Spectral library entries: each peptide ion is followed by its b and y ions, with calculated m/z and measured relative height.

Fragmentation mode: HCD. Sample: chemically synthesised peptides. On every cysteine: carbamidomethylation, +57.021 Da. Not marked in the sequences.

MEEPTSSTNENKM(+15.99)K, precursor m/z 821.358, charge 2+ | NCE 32
	147.113:399 = y1
	261.090:6987 = b2
	294.148:1079 = y2
	390.133:3079 = b3
	422.243:554 = y3
	527.745:638 = y9^2+
	536.286:1097 = y4
	578.269:890 = y10^2+
	626.796:10000 = y11^2+
	665.329:396 = y5
	675.265:239 = b6
	691.317:1409 = y12^2+
	779.372:781 = y6
	880.419:1202 = y7
	967.451:1544 = y8
	1054.483:2312 = y9
	1106.431:308 = b10
	1155.531:1343 = y10
	1252.584:4749 = y11
	1381.626:510 = y12

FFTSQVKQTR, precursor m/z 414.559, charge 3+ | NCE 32
	175.119:1776 = y1
	266.664:404 = y4^2+
	276.167:1769 = y2
	295.144:882 = b2
	316.198:493 = y5^2+
	380.227:1151 = y6^2+
	396.192:238 = b3
	404.225:4788 = y3
	419.727:98 = b7^2+
	423.743:8032 = y7^2+
	474.267:9849 = y8^2+
	532.320:10000 = y4
	547.801:3628 = y9^2+
	631.389:7642 = y5
	759.447:3196 = y6
	846.479:3733 = y7
	947.527:530 = y8

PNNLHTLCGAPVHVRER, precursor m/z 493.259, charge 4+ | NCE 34
	175.119:4844 = y1
	212.103:2124 = b2
	288.648:2825 = b5^2+
	298.175:956 = y7^3+
	326.146:1129 = b3
	339.172:1821 = b6^2+
	348.699:728 = y5^2+
	394.205:665 = y10^3+
	439.230:1350 = b4
	446.759:3323 = y7^2+
	504.258:696 = b14^3+
	510.789:4736 = y9^2+
	511.269:3018 = y13^3+
	556.291:648 = b15^3+
	576.289:1544 = b5
	590.804:10000 = y10^2+
	599.306:960 = b16^3+
	624.992:1459 = y16^3+
	647.346:6313 = y11^2+
	677.337:1051 = b6
	697.870:7793 = y12^2+
	766.399:2544 = y13^2+

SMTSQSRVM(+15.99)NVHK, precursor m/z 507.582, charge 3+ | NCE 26
	147.113:161 = y1
	219.080:1036 = b2
	284.172:166 = y2
	320.127:259 = b3
	407.159:19 = b4
	450.248:23 = y7^2+
	493.764:396 = y8^2+
	557.793:551 = y9^2+
	601.309:1882 = y10^2+
	644.318:138 = y5
	651.833:10000 = y11^2+
	687.816:136 = b12^2+
	717.353:298 = y12^2+

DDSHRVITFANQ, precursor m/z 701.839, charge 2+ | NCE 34
	147.076:10000 = y1
	231.061:1080 = b2
	261.119:7002 = y2
	318.093:185 = b3
	332.156:1526 = y3
	355.664:3076 = b6^2+
	412.206:3357 = b7^2+
	455.152:946 = b4
	462.730:8267 = b8^2+
	479.225:484 = y4
	536.265:4851 = b9^2+
	571.783:5293 = b10^2+
	580.273:367 = y5
	611.253:4597 = b5
	628.805:1566 = b11^2+
	710.322:4138 = b6
	823.406:6772 = b7
	924.453:4124 = b8
	948.526:773 = y8
	1071.522:4922 = b9
	1085.585:419 = y9
	1142.559:6196 = b10
	1256.602:3369 = b11

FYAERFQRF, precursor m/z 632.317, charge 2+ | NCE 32
	166.086:136 = y1
	311.139:647 = b2
	322.187:140 = y2
	377.211:668 = y5^2+
	382.176:207 = b3
	441.733:46 = y6^2+
	450.246:314 = y3
	477.251:153 = y7^2+
	511.219:39 = b4
	549.778:676 = b8^2+
	558.783:10000 = y8^2+
	597.314:389 = y4
	667.320:224 = b5
	814.388:76 = b6
	942.447:251 = b7
	953.495:90 = y7
	1116.558:35 = y8